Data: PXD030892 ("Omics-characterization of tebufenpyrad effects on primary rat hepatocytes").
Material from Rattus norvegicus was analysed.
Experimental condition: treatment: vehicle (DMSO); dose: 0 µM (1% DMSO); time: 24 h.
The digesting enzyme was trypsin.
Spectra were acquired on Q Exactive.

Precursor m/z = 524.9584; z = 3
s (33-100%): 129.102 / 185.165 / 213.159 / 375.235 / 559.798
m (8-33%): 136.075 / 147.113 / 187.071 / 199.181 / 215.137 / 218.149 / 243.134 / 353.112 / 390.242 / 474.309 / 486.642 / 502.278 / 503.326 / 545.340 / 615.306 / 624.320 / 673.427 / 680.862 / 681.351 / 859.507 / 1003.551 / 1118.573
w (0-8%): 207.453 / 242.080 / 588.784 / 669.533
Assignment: VLIEDGSGEAVLSRK, 99%
Modifications: none
Elemental formula: C67H117N19O24
Error: +0.9 ppm
Bond coverage: 9 of 14
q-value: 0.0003
Protein match: Complement C3 (C3, P01026)
Protein positions: 291-305
Peak assignments: y1 +K = 147.113, y3 +SR = 390.242, y4 +L = 503.326, y6 +AV = 673.427, y8 +GE = 859.507, y10 +GS = 1003.551, y10(2+) = 502.278, y11 +D = 1118.573, y11(2+) = 559.798, y12(2+) +E = 624.320, y13(2+) +I = 680.862, b2 +VL = 213.159, y1-18 = 129.102, y12-18(2+) = 615.306, a2 = 185.165, internal GE = 187.071, internal IE-28 = 215.137, internal IE = 243.134